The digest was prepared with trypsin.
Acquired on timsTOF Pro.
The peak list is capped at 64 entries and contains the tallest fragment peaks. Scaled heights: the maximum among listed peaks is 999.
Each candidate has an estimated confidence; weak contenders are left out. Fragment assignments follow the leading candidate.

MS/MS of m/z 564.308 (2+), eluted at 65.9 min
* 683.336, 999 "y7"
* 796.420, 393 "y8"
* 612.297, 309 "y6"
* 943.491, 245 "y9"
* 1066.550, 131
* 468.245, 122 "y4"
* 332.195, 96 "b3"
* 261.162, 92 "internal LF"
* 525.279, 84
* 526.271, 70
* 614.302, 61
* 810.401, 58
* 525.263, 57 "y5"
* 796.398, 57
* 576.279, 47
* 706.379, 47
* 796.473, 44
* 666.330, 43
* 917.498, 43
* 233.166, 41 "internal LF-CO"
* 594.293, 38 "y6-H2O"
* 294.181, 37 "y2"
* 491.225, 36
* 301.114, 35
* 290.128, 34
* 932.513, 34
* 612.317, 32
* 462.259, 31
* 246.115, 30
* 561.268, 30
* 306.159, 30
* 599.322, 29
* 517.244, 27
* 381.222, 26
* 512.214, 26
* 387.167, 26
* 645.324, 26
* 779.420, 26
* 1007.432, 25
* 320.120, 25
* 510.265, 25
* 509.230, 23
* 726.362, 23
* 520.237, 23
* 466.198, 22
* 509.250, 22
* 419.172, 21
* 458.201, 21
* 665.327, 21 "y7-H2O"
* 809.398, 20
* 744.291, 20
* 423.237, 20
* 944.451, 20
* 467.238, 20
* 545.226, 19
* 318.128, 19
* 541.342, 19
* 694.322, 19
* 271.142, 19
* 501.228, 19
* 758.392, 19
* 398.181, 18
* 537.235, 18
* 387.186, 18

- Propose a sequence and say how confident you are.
  1. ALFIASGSSFK	0.99